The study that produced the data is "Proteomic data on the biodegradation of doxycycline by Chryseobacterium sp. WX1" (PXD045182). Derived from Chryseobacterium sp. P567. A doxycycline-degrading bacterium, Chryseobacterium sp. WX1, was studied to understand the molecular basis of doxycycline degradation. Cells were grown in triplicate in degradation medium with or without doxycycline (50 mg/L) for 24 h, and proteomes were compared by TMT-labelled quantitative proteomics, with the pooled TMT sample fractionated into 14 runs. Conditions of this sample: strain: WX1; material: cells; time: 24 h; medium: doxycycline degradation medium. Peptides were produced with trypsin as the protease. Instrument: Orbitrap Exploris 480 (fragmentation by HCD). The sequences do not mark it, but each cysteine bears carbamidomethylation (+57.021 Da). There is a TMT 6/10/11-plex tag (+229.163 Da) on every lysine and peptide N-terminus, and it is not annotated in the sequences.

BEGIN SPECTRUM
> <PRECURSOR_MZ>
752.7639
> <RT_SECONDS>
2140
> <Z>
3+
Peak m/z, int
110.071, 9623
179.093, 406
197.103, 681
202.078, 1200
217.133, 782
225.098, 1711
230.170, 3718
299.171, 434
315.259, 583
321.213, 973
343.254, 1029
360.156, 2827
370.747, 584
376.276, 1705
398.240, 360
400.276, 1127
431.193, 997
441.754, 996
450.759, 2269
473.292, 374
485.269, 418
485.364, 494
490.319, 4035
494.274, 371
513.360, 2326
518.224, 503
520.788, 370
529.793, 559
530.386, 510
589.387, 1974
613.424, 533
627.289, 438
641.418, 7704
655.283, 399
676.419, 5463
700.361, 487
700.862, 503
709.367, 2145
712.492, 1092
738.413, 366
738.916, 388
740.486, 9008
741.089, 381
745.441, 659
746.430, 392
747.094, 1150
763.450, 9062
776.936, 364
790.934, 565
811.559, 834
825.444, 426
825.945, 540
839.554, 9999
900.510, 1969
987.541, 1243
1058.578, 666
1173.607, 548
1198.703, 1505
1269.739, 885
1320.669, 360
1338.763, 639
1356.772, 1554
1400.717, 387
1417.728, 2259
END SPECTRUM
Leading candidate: LGLQVVPFDASHSSVNK (prob. 99%)
PTMs: only the fixed ones
Chemical formula: C96[13C]8H168N24[15N]2O29
Calculated mass: 2255.2680 Da
Cleavages seen: 16 of 16
Order not fixed by the main ion series: none
What each peak is: b6 at 839.554, imm H at 110.071, y5 at 763.450, b5 at 740.486, b4 at 641.418, y4 at 676.419, y2 at 490.319, intact tag at 230.170, internal PFD at 360.156, b3 at 513.360, y6(2+) at 450.759, y11 at 1417.728, y11(2+) at 709.367, y3 at 589.387, y6 at 900.510, internal SH at 225.098, y1 at 376.276, b11 at 1356.772, b9 at 1198.703, y7 at 987.541, p-17(3+) at 747.094, b2 at 400.276, a5 at 712.492, b1 at 343.254, internal PFDA at 431.193, y6-18(2+) at 441.754, b10 at 1269.739, a6 at 811.559, internal SH-28 at 197.103, y8 at 1058.578, y5-18 at 745.441, b11-18 at 1338.763, a1 at 315.259, b13(2+) at 790.934, y8(2+) at 529.793, y9 at 1173.607, b14-17(2+) at 825.945, a4 at 613.424, internal PFDAS at 518.224, y11-18(2+) M+1 at 700.862, a3 at 485.364, y11-18(2+) at 700.361, internal GLQ at 299.171, b14-18(2+) at 825.444, y7-18(2+) at 485.269, internal PFDASH at 655.283, y5-17 at 746.430, b12-18(2+) M+1 at 738.916, y2-17 at 473.292, y7(2+) at 494.274, y8-18(2+) at 520.788, b12-18(2+) at 738.413, internal GLQV at 398.240, y10 at 1320.669